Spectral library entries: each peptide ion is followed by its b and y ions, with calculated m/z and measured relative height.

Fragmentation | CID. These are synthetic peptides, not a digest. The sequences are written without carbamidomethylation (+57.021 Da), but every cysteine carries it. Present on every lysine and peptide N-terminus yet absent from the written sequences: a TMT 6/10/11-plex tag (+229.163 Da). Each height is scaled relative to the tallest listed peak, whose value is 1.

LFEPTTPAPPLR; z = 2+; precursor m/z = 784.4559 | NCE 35
325.7029 ... 0.020 <y6²⁺>
343.2543 ... 0.200 <b1>
482.3085 ... 0.100 <y4>
490.3227 ... 0.210 <b2>
553.3456 ... 0.010 <y5>
619.3653 ... 0.640 <b3>
650.3984 ... 0.160 <y6>
716.4180 ... 0.020 <b4>
751.4461 ... 0.050 <y7>
817.4657 ... 0.050 <b5>
852.4938 ... 0.030 <y8>
918.5134 ... 0.110 <b6>
949.5466 ... 1.000 <y9>
1078.5891 ... 0.190 <y10>
1086.6033 ... 0.260 <b8>
1225.6576 ... 0.400 <y11>
1393.7928 ... 0.050 <b11>

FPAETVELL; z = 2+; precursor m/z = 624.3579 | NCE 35
245.1860 ... 0.154 <y2>
374.2286 ... 0.077 <y3>
377.2386 ... 0.077 <b1>
545.3285 ... 0.154 <b3>
574.3447 ... 0.077 <y5>
674.3711 ... 0.077 <b4>
775.4188 ... 0.077 <b5>
874.4872 ... 0.308 <b6>
1003.5298 ... 1.000 <b7>

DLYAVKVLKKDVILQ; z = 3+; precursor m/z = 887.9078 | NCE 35
345.1971 ... 0.571 <b1>
458.2812 ... 0.286 <b2>
574.8576 ... 0.286 <b6²⁺>
621.3445 ... 0.429 <b3>
624.3918 ... 0.429 <b7²⁺>
680.9338 ... 0.429 <b8²⁺>
692.3817 ... 0.714 <b4>
707.9735 ... 0.143 <y8²⁺>
757.5078 ... 0.286 <y9²⁺>
791.4501 ... 0.286 <b5>
859.5628 ... 1.000 <b9²⁺>
936.1367 ... 0.286 <y10²⁺>
944.5978 ... 0.429 <y6>
985.6709 ... 0.286 <y11²⁺>
1021.1895 ... 0.429 <y12²⁺>
1038.1918 ... 0.143 <b10²⁺>
1095.7052 ... 0.429 <b11²⁺>
1102.7211 ... 0.714 <y13²⁺>
1145.2394 ... 0.286 <b12²⁺>
1148.7080 ... 0.143 <b6>
1159.2632 ... 0.571 <y14²⁺>
1201.7815 ... 0.571 <b13²⁺>
1247.7764 ... 0.143 <b7>
1258.3235 ... 0.286 <b14²⁺>
1301.8557 ... 0.286 <y7>
1414.9397 ... 0.143 <y8>

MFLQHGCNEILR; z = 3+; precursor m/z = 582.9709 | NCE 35
175.1190 ... 0.070 <y1>
288.2030 ... 0.040 <y2>
361.2107 ... 0.050 <b1>
401.2871 ... 0.110 <y3>
402.7053 ... 0.040 <y6²⁺>
431.2160 ... 0.020 <y7²⁺>
443.7440 ... 0.190 <b5²⁺>
472.2547 ... 0.260 <b6²⁺>
499.7455 ... 0.440 <y8²⁺>
508.2791 ... 0.280 <b2>
530.3297 ... 0.220 <y4>
552.2700 ... 0.160 <b7²⁺>
563.7747 ... 0.190 <y9²⁺>
609.2915 ... 0.120 <b8²⁺>
620.3168 ... 0.060 <y10²⁺>
621.3632 ... 0.320 <b3>
644.3726 ... 0.230 <y5>
673.8128 ... 0.380 <b9²⁺>
693.8510 ... 0.070 <y11²⁺>
730.3548 ... 0.230 <b10²⁺>
749.4218 ... 0.970 <b4>
786.8969 ... 0.420 <b11²⁺>
804.4033 ... 0.250 <y6>
861.4247 ... 1.000 <y7>
886.4807 ... 0.040 <b5>
998.4836 ... 0.190 <y8>
1126.5422 ... 0.010 <y9>